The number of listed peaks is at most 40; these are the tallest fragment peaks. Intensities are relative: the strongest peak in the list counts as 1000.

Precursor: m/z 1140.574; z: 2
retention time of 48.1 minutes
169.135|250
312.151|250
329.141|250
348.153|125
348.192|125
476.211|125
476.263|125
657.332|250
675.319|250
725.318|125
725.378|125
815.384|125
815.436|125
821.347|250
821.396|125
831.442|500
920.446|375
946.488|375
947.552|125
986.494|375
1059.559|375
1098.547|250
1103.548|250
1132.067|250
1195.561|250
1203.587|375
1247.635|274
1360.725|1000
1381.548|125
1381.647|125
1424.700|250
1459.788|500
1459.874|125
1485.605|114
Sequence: TASSPVDYVLTSLDTIANWAR
Match confidence: 90%
Modifications: none | Theoretical neutral mass: 2279.1434 Da | Share of listed intensity explained: 49% | Bond coverage: 6 of 20 | Order not fixed by the main ion series: T1-Y8, T11-S12, T15-R21
Labelled peaks: b4-H2O+ (329.141) | y7+ (831.442) | b9+ (920.446) | y8+ (946.488) | y9+ (1059.559) | p-NH3++ (1132.067) | b12-H2O+ (1203.587) | y11+ (1247.635) | y12+ (1360.725) | y13+ (1459.788)

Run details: Sample conditions: organism: Schwanniomyces etchellsii; strain: CECT 11406; material: yeast cells. Digestion protease: trypsin. Spectra were acquired on TripleTOF 6600+.